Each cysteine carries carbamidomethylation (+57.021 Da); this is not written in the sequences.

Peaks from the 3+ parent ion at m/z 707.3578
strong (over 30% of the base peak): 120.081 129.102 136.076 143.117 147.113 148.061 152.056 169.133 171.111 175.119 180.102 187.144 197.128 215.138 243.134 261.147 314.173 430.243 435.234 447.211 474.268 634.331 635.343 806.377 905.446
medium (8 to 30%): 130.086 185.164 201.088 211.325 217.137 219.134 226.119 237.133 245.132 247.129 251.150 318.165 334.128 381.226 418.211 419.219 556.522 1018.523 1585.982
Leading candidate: IM[Oxidation]NKPLNM[Oxidation]QLVGDAQPYR
Estimated confidence: fairly confident, 90%
Theoretical neutral mass: 2119.0554 Da
Protein match: ATP-dependent RNA helicase DeaD (deaD, B4F2C5)
Observed mass: 2119.052 Da
Stretches of unproven order: I1-Q9, G12-D13, A14-Q15, P16-Y17
Peaks accounted for:
136.076: Imm-Y
175.119: y1
197.128: b2-CH4SO
418.211: y3-NH3
435.234: y3
634.331: y5
806.377: y7
905.446: y8
1018.523: y9

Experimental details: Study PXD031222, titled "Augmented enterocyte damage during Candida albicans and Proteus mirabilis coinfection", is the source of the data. The study covers Candida albicans and Proteus mirabilis HI4320. Recorded for this sample: strain: HI4320; medium: KBM cell culture medium; treatment: none (unconditioned medium); time: 5 h. Digestion: trypsin. Data acquired on Q Exactive HF.